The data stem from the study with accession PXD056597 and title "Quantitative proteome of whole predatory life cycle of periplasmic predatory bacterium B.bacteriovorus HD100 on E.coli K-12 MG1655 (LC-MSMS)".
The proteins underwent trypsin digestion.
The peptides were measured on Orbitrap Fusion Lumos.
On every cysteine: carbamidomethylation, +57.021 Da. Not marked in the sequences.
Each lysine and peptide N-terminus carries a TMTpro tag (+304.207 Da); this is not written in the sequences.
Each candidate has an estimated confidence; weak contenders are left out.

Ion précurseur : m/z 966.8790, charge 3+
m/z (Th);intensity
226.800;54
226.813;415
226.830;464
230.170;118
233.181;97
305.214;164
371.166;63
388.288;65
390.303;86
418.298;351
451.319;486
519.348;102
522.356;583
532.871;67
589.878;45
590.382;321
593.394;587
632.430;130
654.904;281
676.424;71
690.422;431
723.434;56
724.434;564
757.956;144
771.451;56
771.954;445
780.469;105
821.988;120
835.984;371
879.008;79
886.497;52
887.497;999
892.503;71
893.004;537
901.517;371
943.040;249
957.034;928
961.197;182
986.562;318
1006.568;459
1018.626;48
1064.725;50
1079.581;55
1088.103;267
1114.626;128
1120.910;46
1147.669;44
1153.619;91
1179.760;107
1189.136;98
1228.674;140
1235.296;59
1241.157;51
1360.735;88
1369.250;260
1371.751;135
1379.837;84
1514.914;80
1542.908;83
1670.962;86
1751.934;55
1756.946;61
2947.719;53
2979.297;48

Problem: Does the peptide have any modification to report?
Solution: None to report.

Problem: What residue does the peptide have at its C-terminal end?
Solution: Lysine [K].

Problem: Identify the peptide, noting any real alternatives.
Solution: ITLKDEAYQNQVYMAAK (99%)

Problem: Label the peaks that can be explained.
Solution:
tag ion: 305.214
int. QNQ: 371.166
a1: 390.303
b1: 418.298
y1: 451.319
b2: 519.348
y2: 522.356
b4^2: 532.871
b5^2: 590.382
y3: 593.394
b3: 632.430
b6^2: 654.904
b7^2: 690.422
y4: 724.434
b8^2: 771.954
b9^2: 835.984
y5: 887.497
b10^2: 893.004
b11^2: 957.034
precursor-NH3^3: 961.197
y6: 986.562
b12^2: 1006.568
b4: 1064.725
b13-NH3^2: 1079.581
b13^2: 1088.103
y7: 1114.626
b14^2: 1153.619
b5: 1179.760
b15^2: 1189.136
y8: 1228.674
y16^2: 1241.157
b7: 1379.837
a8: 1514.914
b8: 1542.908
b9: 1670.962

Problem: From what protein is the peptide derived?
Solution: Small ribosomal subunit protein uS4B (rpsD2, Q6MIP0), residues 142 to 158.

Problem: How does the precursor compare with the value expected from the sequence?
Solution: The theoretical value, m/z 966.8787, yields a relative error of +0.3 ppm.

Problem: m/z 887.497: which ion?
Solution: Peak m/z 887.497 -> y5: the last 5 residues (YMAAK), charge 1+.

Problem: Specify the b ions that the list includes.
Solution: b1, b2, b3, b4, b5, b6, b7, b8, b9, b10, b11, b12, b13, b14 and b15.